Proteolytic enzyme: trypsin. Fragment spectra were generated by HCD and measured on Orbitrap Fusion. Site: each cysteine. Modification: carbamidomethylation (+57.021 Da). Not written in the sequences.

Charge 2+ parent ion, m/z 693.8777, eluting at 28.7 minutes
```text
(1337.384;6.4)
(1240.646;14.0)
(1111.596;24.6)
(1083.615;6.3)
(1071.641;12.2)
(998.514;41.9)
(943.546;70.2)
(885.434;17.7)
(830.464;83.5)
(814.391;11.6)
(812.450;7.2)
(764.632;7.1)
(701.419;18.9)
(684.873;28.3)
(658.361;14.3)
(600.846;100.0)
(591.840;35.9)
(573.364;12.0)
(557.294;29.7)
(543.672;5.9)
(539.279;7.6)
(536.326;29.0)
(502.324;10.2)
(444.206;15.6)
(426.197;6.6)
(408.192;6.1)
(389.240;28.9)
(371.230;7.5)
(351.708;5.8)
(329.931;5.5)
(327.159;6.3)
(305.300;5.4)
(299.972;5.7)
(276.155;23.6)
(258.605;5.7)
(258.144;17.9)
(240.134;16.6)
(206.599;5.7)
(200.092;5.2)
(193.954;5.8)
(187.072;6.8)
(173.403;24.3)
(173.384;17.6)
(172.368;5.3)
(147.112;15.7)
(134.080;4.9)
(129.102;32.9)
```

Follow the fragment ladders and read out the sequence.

Neutral precursor mass: 1385.741 Da, from m/z 693.8777 at charge 2+.

y ladder from the C-terminus, baseline water + proton = 19.018:
y1 147.112: +128.094 = K
y2 276.155: +129.043 = E
y3 389.240: +113.085 = L/I
y4 502.324: +113.084 = L/I
y5 573.364: +71.040 = A
y6 701.419: +128.055 = Q
y7 830.464: +129.045 = E
y8 943.546: +113.082 = L/I
y9 1071.641: +128.095 = K
Mass difference, last y ion to MH+: 315.11 = a gap that could be E + W

b series, N-terminal residue first, counted from a proton (1.007):
b? 187.072: +186.065 = a gap that could be W, or A + D, or E + G
b? 444.206: +257.134 = a gap that could be A + W, or E + K, or R + T
b? 557.294: +113.088 = L/I
b? 814.391: +257.097 = a gap that could be A + W, or C(+57.02) + P, or E + Q
b? 885.434: +71.043 = A
b? 998.514: +113.080 = L/I
b? 1111.596: +113.082 = L/I
b? 1240.646: +129.050 = E
From the last b ion up to MH+ less water: 128.09 = K

Given the precursor mass, the b ion at 187.072 and the y ion at 1071.641 break bonds that are 129.04 apart: E

That gives [186.065 Da]EKLEQALLEK; these steps do not settle the rest. Each L may be isoleucine.

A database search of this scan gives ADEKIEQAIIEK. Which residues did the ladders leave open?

Gap 186.065 -> AD (186.064)
The whole peptide comes to 1385.740 Da, against 1385.741 measured.

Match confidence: 0.99
Ion assignments: y1-H2O (129.102), y1 (147.112), b2 (187.072), y2-H2O (258.144), y2 (276.155), y3-H2O (371.230), y3 (389.240), b4-H2O (426.197), b4 (444.206), y4 (502.324), y9^2 (536.326), b5-H2O (539.279), b5 (557.294), y5 (573.364), y10-H2O^2 (591.840), y10^2 (600.846), y11^2 (658.361), precursor-H2O^2 (684.873), y6 (701.419), y7-H2O (812.450), b7 (814.391), y7 (830.464), b8 (885.434), y8 (943.546), b9 (998.514), y9 (1071.641), b10 (1111.596), b11 (1240.646)